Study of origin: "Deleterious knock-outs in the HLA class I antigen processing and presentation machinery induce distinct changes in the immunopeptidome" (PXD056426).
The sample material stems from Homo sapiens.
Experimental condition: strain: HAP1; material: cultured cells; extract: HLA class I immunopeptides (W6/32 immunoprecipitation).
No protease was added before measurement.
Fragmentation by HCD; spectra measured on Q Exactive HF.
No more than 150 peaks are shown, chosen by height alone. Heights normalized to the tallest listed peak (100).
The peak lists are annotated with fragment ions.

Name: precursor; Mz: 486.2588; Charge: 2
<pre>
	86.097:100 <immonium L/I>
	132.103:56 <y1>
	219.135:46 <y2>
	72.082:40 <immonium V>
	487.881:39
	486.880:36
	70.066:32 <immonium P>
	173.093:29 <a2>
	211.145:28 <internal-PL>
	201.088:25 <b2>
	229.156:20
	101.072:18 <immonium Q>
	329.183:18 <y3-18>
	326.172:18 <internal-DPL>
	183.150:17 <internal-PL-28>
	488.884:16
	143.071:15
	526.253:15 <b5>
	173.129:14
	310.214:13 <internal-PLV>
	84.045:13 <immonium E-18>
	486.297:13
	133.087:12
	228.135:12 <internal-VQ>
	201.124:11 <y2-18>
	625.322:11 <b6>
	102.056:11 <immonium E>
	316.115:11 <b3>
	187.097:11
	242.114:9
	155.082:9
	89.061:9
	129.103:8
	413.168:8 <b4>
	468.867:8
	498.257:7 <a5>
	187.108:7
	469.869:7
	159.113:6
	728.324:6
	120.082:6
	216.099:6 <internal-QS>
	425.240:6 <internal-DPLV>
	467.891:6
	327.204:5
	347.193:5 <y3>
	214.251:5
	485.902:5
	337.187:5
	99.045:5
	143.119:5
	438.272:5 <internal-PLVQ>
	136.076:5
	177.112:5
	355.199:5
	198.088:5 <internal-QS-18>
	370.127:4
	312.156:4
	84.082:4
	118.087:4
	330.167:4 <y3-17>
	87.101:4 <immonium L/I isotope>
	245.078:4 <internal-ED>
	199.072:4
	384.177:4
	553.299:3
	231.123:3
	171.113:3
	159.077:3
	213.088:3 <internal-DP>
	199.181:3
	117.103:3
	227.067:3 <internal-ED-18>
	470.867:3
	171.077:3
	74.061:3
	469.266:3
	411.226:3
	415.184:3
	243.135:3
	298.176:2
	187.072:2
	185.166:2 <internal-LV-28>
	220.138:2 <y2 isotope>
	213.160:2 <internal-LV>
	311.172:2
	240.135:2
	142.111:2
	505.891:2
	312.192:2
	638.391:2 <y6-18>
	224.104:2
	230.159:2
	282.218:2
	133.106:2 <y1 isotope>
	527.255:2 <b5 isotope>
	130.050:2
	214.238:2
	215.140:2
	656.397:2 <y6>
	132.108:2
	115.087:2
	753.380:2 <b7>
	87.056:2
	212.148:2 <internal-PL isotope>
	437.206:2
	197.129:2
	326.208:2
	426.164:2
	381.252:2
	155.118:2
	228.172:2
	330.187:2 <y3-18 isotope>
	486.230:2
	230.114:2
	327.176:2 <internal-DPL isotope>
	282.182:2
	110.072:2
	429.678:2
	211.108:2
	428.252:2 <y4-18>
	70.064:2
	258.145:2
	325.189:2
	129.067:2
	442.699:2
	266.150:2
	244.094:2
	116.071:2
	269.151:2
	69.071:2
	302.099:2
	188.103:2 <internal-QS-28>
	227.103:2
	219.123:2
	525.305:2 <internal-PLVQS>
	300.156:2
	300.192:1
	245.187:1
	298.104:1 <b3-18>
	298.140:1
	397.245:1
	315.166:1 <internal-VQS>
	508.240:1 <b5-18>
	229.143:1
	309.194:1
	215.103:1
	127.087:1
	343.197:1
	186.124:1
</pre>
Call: AEDPLVQSL, almost certain, 99%
Formula: C42H70N10O16; Monoisotopic mass: 970.4971 Da; Precursor error: +6.1 ppm; Matched intensity: 57%; Backbone bonds with an ion: 7 of 8; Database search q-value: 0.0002; From protein: Lanosterol synthase (LSS, P48449); Location: 251-259; Organism: Homo sapiens; Measured neutral mass: 970.503 Da